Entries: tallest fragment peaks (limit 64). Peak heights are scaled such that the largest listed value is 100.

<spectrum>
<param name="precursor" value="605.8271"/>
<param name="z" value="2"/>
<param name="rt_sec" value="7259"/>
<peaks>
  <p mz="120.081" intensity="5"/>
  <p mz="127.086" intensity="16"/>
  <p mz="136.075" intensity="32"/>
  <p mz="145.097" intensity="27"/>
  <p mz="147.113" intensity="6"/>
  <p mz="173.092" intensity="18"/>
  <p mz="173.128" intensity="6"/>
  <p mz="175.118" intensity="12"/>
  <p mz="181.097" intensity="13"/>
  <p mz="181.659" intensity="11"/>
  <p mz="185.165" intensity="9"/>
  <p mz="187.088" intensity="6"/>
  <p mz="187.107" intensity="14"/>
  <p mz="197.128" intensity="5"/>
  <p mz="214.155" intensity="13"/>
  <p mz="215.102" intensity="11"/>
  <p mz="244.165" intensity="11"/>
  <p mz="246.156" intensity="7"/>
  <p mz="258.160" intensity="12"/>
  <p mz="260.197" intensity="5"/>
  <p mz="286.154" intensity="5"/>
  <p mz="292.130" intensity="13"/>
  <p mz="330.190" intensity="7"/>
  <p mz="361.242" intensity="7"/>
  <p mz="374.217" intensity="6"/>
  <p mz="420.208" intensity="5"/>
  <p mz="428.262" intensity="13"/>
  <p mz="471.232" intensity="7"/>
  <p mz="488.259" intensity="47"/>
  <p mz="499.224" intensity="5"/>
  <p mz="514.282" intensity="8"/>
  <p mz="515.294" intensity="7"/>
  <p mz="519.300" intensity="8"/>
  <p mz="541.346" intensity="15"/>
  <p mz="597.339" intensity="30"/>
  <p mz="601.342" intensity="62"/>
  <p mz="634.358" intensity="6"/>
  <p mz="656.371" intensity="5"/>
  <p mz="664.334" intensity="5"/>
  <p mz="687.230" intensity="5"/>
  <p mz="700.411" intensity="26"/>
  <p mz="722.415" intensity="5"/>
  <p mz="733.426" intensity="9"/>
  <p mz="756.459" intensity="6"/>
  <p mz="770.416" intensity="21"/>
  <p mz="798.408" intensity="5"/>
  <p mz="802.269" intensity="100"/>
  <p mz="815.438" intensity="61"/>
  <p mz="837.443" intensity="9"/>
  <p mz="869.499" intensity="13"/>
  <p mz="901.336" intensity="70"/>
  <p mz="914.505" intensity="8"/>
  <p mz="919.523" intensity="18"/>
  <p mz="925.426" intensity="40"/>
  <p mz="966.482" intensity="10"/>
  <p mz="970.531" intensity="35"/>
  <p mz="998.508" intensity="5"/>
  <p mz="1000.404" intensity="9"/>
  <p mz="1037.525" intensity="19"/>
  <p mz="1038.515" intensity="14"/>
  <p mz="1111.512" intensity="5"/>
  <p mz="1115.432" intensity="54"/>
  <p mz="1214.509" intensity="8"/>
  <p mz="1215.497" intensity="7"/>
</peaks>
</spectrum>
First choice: YQSVVYNLPK (prob. 90%)
Mods: none; Molecular formula: C57H87N13O16; Calculated monoisotopic mass: 1209.6394 Da; Precursor error: +0.2 ppm; Share of listed intensity explained: 10%; Bonds covered: 5 of 9; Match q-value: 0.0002
Identified fragments: 136.075 [imm. Y]; 919.523 [y8]; 292.130 [b2]; 244.165 [y2]; 733.426 [y6]; 515.294 [y9-18(2+)]; 634.358 [y5]; 147.113 [y1]

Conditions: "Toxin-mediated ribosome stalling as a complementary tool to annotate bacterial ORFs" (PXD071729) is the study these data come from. The sample analysed here came from Mycobacterium tuberculosis H37Rv. The digestion used trypsin. The spectra were recorded on Orbitrap Eclipse.